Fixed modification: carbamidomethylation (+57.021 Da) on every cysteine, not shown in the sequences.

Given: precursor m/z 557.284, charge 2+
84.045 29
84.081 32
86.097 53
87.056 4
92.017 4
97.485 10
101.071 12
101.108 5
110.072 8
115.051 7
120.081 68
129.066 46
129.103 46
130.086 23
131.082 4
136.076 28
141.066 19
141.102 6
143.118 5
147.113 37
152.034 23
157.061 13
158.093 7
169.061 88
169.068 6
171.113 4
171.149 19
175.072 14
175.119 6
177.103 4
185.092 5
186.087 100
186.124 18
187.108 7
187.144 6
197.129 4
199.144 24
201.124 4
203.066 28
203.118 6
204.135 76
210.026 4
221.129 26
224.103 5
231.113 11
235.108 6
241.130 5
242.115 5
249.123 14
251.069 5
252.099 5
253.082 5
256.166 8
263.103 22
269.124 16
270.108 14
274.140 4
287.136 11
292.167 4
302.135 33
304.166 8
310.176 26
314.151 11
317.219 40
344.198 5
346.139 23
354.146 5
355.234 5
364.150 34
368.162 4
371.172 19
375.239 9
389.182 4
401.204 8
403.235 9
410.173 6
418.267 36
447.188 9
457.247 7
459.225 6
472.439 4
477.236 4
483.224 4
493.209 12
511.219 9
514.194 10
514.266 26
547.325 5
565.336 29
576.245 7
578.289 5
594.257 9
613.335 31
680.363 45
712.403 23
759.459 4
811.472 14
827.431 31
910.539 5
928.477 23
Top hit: GQTFDFTLGK [confident, 99%]
Molecular formula: C51H76N12O16
Calculated mass: 1112.5502 Da
Matched intensity: 60%
Order not shown by the fragments: G1-Q2
Labelled peaks: 147.113 is y1, 204.135 is y2, 317.219 is y3, 418.267 is y4, 565.336 is y5, 680.363 is y6, 827.431 is y7, 928.477 is y8, 186.087 is b2, 287.136 is b3, 129.103 is y1-18, 130.086 is y1-17, 186.124 is y2-18, 187.108 is y2-17, 547.325 is y5-18, 169.061 is b2-17, 269.124 is b3-18, 270.108 is b3-17, 158.093 is a2, 143.118 is int(LG-28), 171.113 is int(LG), 221.129 is int(TF-28), 231.113 is int(TF-18), 235.108 is int(FD-28), 249.123 is int(TF), 263.103 is int(FD), 346.139 is int(TFD-18), 364.150 is int(TFD), 410.173 is int(FDF), 477.236 is int(DFTL), 511.219 is int(TFDF), 84.045 is imm Q-17, 84.081 is imm K-17, 86.097 is imm L/I, 101.071 is imm Q, 101.108 is imm K, 120.081 is imm F
Likely interfering peptide: SDVVVVGFYK (2+, m/z 556.80): 203.066 is b2, 302.135 is b3, 310.176 is y2, 401.204 is b4, 457.247 is y3, 514.266 is y4, 613.335 is y5, 712.403 is y6, 811.472 is y7, 910.539 is y8

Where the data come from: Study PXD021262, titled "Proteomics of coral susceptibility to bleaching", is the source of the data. Sample details: organism: Montipora capitata; material: coral tissue and skeletal matrix. The protease used was trypsin. Precursors were fragmented using HCD; instrument: Q Exactive.